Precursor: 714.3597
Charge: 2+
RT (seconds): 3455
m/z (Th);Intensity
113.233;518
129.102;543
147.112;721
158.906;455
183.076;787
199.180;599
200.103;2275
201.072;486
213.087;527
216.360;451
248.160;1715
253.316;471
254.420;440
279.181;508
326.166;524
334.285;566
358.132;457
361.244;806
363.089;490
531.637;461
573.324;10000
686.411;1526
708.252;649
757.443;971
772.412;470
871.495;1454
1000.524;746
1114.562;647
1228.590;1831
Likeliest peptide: AQNNENALPDITK 99%
Mods: none | Bond coverage: 10 of 12
Peak assignments: y1-H2O 129.102, y1 147.112, b2-NH3 183.076, b2 200.103, internal PD 213.087, y2 248.160, internal NNE 358.132, y3 361.244, y5 573.324, y6 686.411, y7 757.443, y8 871.495, y9 1000.524, y10 1114.562

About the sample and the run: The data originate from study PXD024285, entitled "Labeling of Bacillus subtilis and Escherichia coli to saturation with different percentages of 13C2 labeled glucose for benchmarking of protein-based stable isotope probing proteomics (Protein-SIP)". Organisms in this study: Escherichia coli and Bacillus subtilis subsp. subtilis 6051-HGW. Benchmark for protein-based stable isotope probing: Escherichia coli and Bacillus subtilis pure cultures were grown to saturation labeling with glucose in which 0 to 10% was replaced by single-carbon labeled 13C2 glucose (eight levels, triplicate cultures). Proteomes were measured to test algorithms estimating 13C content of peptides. Sample conditions: strain: ATCC 6051; material: cells; medium: Bacillus minimal medium with glucose; treatment: glucose-2-13C labeling; dose: 0% 13C2 glucose (natural abundance). Digestion of the proteins employed trypsin. Measured on Q Exactive Plus (HCD).